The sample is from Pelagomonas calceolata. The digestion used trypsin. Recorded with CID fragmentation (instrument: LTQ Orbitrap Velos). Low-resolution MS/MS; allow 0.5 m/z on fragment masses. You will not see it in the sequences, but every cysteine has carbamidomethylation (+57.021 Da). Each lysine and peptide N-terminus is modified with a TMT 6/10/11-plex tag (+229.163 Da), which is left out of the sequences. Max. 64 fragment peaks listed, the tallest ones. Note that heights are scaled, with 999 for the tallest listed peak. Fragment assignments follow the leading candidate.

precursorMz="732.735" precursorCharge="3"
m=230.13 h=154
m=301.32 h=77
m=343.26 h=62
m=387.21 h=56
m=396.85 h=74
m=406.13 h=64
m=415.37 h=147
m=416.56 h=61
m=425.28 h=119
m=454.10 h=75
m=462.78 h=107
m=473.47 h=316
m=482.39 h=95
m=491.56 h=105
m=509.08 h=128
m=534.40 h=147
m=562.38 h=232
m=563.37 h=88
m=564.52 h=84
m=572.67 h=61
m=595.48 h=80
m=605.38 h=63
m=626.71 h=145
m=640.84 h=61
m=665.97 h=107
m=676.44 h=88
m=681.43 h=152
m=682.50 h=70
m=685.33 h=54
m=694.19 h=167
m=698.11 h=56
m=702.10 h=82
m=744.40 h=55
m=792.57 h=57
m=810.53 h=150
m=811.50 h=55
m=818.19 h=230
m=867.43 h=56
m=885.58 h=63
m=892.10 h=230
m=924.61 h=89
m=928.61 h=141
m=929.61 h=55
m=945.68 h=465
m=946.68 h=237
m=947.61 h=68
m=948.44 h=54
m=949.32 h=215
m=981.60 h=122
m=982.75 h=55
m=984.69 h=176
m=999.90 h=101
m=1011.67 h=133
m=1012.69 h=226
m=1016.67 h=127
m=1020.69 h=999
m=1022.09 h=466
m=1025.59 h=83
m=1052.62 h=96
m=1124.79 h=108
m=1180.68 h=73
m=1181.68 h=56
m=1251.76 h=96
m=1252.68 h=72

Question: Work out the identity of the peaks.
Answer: b1 = 301.32; b2 = 415.37; y7^2+ = 473.47; y8^2+ = 509.08; a3 = 534.40; b3 = 562.38; b3 isotope = 563.37; b11^2+ or y17-H2O^3+ = 626.71; a4 = 681.43; y13^2+ = 694.19; y14^2+ = 744.40; b5-H2O = 792.57; b5 = 810.53; b5 isotope = 811.50; y15^2+ = 818.19; b6 = 867.43; b7 = 924.61; y7-NH3 = 928.61; y7-NH3 isotope = 929.61; y7 = 945.68; y7 isotope = 946.68; b8 = 981.60; b8 isotope = 982.75; b17^2+ = 1011.67; y8 = 1016.67; b9 = 1052.62; b10 = 1180.68; b10 isotope = 1181.68; b11 = 1251.76; b11 isotope = 1252.68

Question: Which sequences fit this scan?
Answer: {"ANFFTGGGAQAPASTGKR": "99%"}

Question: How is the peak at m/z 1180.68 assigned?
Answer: For m/z 1180.68, the assignment is b10: the first 10 residues (ANFFTGGGAQ), charge 1+.

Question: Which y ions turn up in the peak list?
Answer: y7, y8, y13, y14 and y15.

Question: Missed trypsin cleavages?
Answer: 1: after K17.

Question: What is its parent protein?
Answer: Uncharacterized protein (PCAL00307_LOCUS5601, A0A6S8T4A8), residues 80 to 97.